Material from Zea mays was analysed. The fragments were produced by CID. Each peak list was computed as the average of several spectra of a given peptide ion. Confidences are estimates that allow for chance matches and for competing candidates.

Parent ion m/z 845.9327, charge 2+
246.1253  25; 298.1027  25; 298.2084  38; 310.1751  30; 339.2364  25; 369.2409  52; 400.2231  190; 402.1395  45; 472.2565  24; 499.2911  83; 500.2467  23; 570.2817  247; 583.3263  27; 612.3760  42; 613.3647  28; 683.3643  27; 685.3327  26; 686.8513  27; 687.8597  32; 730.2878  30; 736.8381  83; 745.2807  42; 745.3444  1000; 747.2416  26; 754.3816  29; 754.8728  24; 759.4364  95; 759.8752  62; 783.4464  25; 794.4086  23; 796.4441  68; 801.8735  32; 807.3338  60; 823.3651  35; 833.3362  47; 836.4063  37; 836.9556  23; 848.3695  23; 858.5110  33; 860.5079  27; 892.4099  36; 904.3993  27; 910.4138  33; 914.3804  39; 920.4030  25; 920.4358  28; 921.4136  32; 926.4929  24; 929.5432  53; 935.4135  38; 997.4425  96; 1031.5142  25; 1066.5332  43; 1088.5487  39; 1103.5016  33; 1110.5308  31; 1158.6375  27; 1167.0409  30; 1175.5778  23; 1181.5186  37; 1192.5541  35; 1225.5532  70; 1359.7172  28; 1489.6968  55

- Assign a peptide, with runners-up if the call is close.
  1) TAC[Carbamidomethyl]SLDNAVFLVPAGR [0.99]

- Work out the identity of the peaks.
  400.2231  y4
402.1395  b4-H2O
499.2911  y5
612.3760  y6
745.2807  b7-NH3
759.4364  y7
759.8752  y14++
833.3362  b8
858.5110  y8
914.3804  b9-H2O
929.5432  y9
1192.5541  b11

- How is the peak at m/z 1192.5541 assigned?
  The ion b11 accounts for m/z 1192.5541: the first 11 residues (TACSLDNAVFL), charge 1+.

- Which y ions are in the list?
  y4, y5, y6, y7, y8, y9 and y14.

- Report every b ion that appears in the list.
  b8 and b11.